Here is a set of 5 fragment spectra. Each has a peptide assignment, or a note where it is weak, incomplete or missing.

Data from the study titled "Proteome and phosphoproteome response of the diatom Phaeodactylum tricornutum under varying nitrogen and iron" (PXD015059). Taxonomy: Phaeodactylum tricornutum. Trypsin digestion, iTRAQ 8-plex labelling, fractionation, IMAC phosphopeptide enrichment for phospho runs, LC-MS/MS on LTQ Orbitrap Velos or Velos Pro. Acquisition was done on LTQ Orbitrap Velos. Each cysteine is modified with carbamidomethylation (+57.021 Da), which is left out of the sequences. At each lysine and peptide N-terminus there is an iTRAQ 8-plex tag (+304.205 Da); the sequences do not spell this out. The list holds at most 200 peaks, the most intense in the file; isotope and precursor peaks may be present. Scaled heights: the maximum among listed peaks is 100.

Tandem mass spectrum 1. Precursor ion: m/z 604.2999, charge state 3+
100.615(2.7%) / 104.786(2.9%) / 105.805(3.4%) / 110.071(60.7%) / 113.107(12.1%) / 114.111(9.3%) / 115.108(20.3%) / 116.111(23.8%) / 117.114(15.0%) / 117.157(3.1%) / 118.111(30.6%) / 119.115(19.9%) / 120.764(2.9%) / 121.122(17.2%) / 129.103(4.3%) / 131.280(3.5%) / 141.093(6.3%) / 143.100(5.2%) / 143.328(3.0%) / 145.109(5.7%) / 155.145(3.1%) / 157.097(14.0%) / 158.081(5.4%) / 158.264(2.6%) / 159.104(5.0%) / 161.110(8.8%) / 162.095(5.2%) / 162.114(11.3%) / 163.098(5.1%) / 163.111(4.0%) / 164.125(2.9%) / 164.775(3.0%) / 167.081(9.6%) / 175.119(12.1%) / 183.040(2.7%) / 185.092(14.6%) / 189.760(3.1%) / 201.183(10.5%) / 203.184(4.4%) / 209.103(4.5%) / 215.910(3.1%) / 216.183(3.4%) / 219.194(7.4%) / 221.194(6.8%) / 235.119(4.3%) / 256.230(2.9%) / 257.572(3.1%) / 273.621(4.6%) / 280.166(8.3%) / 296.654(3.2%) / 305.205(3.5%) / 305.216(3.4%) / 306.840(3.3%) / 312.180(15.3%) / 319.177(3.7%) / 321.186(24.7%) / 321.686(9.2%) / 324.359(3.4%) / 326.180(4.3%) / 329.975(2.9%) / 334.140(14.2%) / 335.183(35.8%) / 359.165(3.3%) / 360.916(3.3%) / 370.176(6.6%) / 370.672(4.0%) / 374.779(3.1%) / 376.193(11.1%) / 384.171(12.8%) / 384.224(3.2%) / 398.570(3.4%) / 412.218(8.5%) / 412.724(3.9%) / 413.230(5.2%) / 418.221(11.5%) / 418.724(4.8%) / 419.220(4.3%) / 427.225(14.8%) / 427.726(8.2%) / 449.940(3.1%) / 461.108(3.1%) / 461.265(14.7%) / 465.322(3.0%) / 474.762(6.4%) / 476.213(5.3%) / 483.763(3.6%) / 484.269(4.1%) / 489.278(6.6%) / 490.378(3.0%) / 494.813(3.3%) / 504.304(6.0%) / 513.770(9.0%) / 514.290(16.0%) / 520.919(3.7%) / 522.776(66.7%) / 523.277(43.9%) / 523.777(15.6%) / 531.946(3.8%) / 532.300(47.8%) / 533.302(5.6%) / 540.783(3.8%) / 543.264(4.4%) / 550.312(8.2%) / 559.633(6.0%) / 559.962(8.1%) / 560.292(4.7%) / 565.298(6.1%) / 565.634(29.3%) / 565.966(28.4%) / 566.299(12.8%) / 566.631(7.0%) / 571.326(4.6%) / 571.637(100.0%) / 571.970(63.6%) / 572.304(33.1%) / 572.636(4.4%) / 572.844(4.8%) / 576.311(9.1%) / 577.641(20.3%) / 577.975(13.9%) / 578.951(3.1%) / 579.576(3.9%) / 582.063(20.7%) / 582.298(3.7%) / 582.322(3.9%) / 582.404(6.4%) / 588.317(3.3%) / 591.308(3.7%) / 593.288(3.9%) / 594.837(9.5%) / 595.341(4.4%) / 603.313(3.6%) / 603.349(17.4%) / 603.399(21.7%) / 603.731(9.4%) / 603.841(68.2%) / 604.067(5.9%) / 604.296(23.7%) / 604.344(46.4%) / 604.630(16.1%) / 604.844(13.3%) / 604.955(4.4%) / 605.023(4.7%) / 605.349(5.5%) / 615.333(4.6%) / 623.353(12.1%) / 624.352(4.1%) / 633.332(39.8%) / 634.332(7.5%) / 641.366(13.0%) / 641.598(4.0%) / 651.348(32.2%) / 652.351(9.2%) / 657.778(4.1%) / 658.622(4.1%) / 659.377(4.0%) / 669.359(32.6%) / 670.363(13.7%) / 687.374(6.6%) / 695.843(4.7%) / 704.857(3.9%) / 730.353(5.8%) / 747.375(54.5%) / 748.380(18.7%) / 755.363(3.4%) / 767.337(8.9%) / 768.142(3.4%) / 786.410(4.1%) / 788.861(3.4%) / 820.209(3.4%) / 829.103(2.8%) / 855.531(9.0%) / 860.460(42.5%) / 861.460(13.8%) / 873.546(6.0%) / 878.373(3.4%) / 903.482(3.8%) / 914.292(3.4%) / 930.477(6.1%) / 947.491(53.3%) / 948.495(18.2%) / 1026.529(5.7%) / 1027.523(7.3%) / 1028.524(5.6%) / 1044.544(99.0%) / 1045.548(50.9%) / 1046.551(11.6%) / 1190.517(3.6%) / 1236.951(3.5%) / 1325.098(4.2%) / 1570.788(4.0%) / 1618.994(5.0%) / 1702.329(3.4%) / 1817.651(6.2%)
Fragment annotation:
ion	m/z
H immonium	110.07
reporter	113.11
reporter	114.11
reporter	115.11
reporter	116.11
reporter	117.11
reporter	118.11
reporter	119.12
reporter	121.12
internal-PS-28	157.10
internal-PS-18	167.08
y1	175.12
internal-PS	185.09
internal-AH	209.10
internal-HP	235.12
cleaved tag	305.22
b4-98^2	335.18
y4-17	359.17
y4	376.19
b4^2	384.17
internal-PSLN	412.22
y13^3	418.22
b6-98^2	427.23
b6-98^2 isotope	427.73
b2-98	461.27
b6^2	476.21
y5	489.28
y11-18^2	513.77
y11^2	522.78
y11^2 isotope	523.28
y11^2 2nd isotope	523.78
b3-98	532.30
b3-98 isotope	533.30
parent-98^3	571.64
parent-98^3 isotope	571.97
parent-98^3 2nd isotope	572.30
parent-98^3 3rd isotope	572.64
y6	576.31
y12-18^2	582.30
y12^2	591.31
parent^3	604.30
parent^3 isotope	604.63
parent^3 2nd isotope	604.96
y7	633.33
y7 isotope	634.33
b4-98	669.36
b4-98 isotope	670.36
y8-17	730.35
y8	747.38
y8 isotope	748.38
b4	767.34
y9	860.46
y9 isotope	861.46
y10	947.49
y10 isotope	948.50
y11-18	1026.53
y11-17	1027.52
y11-17 isotope	1028.52
y11	1044.54
y11 isotope	1045.55
y11 2nd isotope	1046.55
Interpretation: S(+79.97)SAHPSLNGSLGGSR - low or SS(+79.97)AHPSLNGSLGGSR - low

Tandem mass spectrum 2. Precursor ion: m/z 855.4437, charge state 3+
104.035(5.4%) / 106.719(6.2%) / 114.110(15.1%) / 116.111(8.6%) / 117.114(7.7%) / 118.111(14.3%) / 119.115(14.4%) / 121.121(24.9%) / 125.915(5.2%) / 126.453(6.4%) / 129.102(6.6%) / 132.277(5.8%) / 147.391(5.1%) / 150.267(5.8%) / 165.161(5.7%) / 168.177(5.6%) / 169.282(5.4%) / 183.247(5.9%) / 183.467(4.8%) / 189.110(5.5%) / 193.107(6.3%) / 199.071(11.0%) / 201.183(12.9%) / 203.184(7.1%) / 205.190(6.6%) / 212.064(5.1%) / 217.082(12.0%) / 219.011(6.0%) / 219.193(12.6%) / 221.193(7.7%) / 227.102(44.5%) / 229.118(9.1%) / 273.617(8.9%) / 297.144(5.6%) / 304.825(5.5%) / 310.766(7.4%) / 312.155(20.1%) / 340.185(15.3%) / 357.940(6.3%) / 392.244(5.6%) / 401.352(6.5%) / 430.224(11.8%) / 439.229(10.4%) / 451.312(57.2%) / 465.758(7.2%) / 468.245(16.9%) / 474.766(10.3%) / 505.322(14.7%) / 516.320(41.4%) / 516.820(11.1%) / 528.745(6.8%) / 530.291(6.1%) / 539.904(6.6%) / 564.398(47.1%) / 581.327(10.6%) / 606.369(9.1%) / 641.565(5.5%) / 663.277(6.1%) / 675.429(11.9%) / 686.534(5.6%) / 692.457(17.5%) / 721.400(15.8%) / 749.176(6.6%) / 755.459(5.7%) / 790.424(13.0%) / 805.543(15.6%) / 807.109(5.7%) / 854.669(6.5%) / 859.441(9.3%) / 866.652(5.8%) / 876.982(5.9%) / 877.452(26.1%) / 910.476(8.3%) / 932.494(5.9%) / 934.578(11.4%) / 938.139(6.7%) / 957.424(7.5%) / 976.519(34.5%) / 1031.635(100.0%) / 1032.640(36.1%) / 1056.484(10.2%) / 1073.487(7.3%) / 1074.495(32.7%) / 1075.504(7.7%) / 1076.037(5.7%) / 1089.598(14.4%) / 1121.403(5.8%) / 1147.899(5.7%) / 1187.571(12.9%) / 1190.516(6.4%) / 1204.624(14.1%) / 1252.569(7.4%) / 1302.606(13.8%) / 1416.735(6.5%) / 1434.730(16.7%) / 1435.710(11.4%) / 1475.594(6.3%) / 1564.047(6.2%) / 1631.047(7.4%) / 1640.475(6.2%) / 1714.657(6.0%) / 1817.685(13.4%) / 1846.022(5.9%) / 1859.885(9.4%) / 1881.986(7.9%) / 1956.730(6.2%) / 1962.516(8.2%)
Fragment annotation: none made
Interpretation: no peptide assigned

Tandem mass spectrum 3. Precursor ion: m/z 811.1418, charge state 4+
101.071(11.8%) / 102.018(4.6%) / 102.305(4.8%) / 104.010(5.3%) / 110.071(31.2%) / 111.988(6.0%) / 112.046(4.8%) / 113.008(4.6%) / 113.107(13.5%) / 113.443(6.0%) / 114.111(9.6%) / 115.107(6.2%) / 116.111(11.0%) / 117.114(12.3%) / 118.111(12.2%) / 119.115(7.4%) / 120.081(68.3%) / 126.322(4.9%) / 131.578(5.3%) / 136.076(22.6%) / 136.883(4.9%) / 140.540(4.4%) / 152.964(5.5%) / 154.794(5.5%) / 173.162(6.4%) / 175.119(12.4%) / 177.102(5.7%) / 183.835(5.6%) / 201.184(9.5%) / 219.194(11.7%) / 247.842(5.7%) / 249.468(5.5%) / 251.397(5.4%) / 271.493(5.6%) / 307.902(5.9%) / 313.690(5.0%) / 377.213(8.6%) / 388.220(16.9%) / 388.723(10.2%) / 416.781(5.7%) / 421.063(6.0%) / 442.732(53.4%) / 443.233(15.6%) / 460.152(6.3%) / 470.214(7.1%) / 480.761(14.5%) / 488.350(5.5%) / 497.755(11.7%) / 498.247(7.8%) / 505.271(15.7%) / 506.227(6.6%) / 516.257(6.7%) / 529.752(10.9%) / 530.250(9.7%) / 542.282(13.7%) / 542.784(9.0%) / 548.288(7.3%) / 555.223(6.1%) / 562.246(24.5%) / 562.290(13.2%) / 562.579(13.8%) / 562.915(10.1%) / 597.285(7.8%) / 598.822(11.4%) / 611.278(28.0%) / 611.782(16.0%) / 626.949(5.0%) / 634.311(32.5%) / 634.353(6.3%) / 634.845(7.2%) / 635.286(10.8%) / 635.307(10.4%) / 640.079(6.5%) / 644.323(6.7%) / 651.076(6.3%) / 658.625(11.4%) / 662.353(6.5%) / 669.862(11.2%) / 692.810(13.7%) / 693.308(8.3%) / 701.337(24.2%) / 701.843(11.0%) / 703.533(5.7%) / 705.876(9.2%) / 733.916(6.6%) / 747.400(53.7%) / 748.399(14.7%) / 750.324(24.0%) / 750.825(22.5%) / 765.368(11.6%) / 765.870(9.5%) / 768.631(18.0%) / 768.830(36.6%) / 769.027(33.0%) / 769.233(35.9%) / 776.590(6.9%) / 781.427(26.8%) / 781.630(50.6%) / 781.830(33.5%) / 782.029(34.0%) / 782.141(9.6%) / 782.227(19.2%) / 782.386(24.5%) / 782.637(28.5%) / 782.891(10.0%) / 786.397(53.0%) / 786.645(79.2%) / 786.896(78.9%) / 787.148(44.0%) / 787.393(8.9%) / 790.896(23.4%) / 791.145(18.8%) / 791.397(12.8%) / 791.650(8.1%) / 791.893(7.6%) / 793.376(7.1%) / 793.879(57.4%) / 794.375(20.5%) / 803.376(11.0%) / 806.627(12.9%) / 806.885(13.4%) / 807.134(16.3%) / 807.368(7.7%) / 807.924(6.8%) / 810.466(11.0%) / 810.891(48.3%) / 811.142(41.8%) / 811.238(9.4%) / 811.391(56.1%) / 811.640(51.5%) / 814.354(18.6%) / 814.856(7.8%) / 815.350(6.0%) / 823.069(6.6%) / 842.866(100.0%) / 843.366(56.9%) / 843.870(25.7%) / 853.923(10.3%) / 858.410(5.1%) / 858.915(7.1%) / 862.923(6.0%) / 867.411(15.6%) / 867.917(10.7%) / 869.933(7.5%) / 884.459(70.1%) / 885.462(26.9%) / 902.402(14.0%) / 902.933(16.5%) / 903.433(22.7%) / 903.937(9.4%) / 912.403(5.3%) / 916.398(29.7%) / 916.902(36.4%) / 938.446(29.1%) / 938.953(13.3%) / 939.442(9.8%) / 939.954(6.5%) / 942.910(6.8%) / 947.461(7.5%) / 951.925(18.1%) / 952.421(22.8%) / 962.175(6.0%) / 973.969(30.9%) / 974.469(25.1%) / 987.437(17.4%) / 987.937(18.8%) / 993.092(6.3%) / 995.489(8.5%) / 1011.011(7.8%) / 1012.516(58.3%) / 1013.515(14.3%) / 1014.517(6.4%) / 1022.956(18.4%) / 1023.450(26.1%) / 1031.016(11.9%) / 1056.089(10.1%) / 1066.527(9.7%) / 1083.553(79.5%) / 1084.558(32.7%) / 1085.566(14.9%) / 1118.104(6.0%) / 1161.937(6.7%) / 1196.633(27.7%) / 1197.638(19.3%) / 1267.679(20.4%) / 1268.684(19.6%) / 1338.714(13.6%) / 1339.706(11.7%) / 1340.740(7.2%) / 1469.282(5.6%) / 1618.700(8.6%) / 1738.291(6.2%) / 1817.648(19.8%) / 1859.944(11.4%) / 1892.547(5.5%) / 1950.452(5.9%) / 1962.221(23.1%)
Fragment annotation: none made
Interpretation: no peptide assigned

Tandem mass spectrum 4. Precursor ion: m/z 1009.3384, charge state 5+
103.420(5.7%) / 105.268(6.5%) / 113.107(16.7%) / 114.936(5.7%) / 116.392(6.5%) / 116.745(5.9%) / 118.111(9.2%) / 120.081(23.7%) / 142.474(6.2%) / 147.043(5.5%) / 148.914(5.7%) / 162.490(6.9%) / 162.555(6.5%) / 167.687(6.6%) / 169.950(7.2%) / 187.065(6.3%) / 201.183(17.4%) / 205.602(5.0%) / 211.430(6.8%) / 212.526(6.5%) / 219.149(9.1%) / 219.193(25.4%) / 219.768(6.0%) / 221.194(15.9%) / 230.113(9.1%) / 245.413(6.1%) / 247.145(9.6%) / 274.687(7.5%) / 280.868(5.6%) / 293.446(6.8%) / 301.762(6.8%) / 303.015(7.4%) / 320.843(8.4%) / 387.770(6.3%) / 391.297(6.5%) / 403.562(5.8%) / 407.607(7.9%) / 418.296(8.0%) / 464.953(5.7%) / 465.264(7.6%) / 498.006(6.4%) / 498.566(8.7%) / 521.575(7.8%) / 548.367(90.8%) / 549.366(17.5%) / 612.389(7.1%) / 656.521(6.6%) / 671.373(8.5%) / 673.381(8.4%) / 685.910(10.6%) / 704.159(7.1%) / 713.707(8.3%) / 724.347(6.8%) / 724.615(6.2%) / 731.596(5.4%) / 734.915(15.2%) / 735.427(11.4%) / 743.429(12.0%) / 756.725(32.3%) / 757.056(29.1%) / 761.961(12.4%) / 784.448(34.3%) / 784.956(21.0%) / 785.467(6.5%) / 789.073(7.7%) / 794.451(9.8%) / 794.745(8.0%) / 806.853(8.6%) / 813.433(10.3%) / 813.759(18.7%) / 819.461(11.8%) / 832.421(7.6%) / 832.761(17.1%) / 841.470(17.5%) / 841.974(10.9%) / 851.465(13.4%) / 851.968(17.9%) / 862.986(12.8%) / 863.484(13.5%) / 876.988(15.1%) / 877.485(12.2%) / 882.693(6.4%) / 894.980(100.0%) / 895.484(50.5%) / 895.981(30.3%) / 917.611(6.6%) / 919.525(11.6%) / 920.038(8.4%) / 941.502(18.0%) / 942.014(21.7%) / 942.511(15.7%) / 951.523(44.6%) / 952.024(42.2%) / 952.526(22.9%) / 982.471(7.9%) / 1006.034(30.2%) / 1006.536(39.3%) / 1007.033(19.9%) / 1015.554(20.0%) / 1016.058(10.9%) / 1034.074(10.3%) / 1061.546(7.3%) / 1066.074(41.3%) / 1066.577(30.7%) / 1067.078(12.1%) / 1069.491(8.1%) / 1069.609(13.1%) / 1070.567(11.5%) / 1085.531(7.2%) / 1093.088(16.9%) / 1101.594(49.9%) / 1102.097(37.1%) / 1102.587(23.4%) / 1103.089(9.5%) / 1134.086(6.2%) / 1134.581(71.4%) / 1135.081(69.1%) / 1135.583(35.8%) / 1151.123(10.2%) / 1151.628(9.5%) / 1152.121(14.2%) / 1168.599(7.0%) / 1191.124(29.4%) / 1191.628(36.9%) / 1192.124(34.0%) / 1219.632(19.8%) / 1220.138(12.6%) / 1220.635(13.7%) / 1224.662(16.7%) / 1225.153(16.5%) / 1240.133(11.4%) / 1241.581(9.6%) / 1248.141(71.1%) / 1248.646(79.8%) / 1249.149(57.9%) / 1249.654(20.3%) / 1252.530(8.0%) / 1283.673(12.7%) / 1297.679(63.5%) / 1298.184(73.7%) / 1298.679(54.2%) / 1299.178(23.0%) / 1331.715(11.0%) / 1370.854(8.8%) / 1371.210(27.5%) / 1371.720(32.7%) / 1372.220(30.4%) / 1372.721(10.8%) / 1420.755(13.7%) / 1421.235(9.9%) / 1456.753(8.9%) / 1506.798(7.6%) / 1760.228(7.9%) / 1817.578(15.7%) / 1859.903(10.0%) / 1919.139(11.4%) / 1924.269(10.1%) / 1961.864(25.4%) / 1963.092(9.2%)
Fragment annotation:
ion	m/z
reporter	113.11
reporter	118.11
internal-VF-28	219.15
internal-TQ	230.11
internal-VF	247.15
y2^2	274.69
b1	418.30
y2	548.37
y2 isotope	549.37
y7^2	685.91
b7^2	734.92
b7^2 isotope	735.43
y8^2	743.43
b8^2	784.45
b8^2 isotope	784.96
b8^2 2nd isotope	785.47
y10-64^2	819.46
b9^2	841.47
b9^2 isotope	841.97
y10^2	851.47
y10^2 isotope	851.97
y11-64^2	862.99
y11-64^2 isotope	863.48
b10^2	876.99
b10^2 isotope	877.49
y11^2	894.98
y11^2 isotope	895.48
y11^2 2nd isotope	895.98
y12-64^2	919.53
y12-64^2 isotope	920.04
b11^2	941.50
b11^2 isotope	942.01
b11^2 2nd isotope	942.51
y12^2	951.52
y12^2 isotope	952.02
y12^2 2nd isotope	952.53
b12^2	1006.03
b12^2 isotope	1006.54
b12^2 2nd isotope	1007.03
y13^2	1015.55
y13^2 isotope	1016.06
y14-64^2	1034.07
b13-17^2	1061.55
y14^2	1066.07
y14^2 isotope	1066.58
y14^2 2nd isotope	1067.08
y15-64^2	1069.61
y15-17^2	1093.09
y15^2	1101.59
y15^2 isotope	1102.10
y15^2 2nd isotope	1102.59
y15^2 3rd isotope	1103.09
b14^2	1134.58
b14^2 isotope	1135.08
b14^2 2nd isotope	1135.58
y16^2	1151.12
y16^2 isotope	1151.63
y16^2 2nd isotope	1152.12
b15^2	1191.12
b15^2 isotope	1191.63
b15^2 2nd isotope	1192.12
b16^2	1219.63
b16^2 isotope	1220.14
b16^2 2nd isotope	1220.64
y17^2	1224.66
y17^2 isotope	1225.15
b17^2	1248.14
b17^2 isotope	1248.65
b17^2 2nd isotope	1249.15
b17^2 3rd isotope	1249.65
b18^2	1297.68
b18^2 isotope	1298.18
b18^2 2nd isotope	1298.68
b18^2 3rd isotope	1299.18
b19^2	1371.21
b19^2 isotope	1371.72
b19^2 2nd isotope	1372.22
b19^2 3rd isotope	1372.72
b20^2	1420.76
b20^2 isotope	1421.24
b22^2	1506.80
Interpretation: IEM(+15.99)EVNKVNAEEQEIGGVFVATQLSDTDM(+15.99)GSKVPK with an M+1 precursor - high

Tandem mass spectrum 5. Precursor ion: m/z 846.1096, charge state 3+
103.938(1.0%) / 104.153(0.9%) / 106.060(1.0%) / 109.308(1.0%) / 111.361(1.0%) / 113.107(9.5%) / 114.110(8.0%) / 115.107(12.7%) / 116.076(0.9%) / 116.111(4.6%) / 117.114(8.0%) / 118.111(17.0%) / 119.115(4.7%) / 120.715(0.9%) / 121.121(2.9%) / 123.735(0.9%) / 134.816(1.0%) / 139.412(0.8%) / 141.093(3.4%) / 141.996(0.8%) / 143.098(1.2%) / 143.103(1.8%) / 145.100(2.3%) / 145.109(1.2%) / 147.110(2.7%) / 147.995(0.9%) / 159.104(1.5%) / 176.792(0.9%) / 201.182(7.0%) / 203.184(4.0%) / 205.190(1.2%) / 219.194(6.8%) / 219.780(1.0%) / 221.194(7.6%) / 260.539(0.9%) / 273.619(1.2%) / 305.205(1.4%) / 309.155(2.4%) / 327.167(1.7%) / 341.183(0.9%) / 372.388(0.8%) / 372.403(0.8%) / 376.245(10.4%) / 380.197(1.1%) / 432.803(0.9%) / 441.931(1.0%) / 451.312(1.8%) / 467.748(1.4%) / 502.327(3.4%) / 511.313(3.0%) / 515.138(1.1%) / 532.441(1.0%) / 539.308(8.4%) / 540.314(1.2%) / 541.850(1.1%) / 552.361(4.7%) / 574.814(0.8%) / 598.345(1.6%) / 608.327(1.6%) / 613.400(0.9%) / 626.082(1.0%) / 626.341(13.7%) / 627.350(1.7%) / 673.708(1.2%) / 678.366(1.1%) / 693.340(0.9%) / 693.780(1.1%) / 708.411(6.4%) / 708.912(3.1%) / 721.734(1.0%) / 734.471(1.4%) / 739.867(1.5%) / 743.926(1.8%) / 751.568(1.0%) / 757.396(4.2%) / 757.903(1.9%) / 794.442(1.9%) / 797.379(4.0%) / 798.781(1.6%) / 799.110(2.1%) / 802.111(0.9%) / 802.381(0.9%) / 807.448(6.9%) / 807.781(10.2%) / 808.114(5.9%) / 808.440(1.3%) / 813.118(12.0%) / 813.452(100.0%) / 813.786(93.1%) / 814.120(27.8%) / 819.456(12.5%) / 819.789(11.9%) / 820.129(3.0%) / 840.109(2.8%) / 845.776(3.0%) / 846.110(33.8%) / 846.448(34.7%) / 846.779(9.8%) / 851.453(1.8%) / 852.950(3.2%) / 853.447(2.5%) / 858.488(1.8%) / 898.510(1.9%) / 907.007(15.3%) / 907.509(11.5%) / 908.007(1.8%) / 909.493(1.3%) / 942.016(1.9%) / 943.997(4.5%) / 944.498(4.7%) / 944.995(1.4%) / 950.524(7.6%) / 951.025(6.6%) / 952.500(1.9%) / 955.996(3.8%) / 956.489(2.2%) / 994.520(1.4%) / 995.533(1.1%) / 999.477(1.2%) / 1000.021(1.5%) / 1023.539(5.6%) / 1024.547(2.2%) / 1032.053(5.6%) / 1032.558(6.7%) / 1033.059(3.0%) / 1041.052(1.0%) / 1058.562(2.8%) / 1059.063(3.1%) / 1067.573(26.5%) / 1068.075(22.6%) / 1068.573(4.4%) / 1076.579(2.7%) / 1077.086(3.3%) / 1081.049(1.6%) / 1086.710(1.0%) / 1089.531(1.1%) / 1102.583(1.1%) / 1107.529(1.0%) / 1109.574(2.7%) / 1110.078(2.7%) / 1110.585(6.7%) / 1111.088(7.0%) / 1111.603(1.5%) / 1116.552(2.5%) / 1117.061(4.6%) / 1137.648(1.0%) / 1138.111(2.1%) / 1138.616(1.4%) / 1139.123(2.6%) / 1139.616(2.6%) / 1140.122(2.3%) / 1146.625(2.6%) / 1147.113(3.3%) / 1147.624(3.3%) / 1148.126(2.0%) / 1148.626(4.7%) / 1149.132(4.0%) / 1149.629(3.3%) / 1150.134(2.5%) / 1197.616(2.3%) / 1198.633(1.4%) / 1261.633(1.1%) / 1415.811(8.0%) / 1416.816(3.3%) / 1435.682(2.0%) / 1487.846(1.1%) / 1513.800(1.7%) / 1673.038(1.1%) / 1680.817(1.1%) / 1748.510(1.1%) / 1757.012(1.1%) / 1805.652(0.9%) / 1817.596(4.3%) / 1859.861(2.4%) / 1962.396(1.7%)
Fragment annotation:
ion	m/z
reporter	113.11
reporter	114.11
reporter	115.11
reporter	116.11
reporter	117.11
reporter	118.11
reporter	119.12
reporter	121.12
internal-PQT-18	309.16
internal-PQT	327.17
b1	376.25
y1	451.31
y6-98^2	502.33
a2	511.31
b2	539.31
b2 isotope	540.31
y2	552.36
a3	598.35
b3-18	608.33
b3	626.34
b3 isotope	627.35
y10-98^2	708.41
y10-98^2 isotope	708.91
y4-98	734.47
y11-98^2	743.93
y10^2	757.40
y10^2 isotope	757.90
y12-98^2	794.44
parent-98^3	813.45
parent-98^3 isotope	813.79
parent-98^3 2nd isotope	814.12
parent-18^3	840.11
parent^3	846.11
parent^3 isotope	846.45
parent^3 2nd isotope	846.78
b5	851.45
b13^2	852.95
b13^2 isotope	853.45
y13-98^2	858.49
y14-98^2	907.01
y14-98^2 isotope	907.51
y14-98^2 2nd isotope	908.01
b14^2	909.49
b15-98^2	944.00
b15-98^2 isotope	944.50
b15-98^2 2nd isotope	945.00
y15-98^2	950.52
y15-98^2 isotope	951.03
b6	952.50
y14^2	956.00
y14^2 isotope	956.49
b16-98^2	994.52
a7	995.53
b7	1023.54
b7 isotope	1024.55
y16-98^2	1032.05
y16-98^2 isotope	1032.56
y16-98^2 2nd isotope	1033.06
y16^2	1081.05
b8-18	1102.58
y10-98	1415.81
y10-98 isotope	1416.82
b11	1435.68
y10	1513.80
Interpretation: AYSPQTAPGEEIRLS(+79.97)TK - high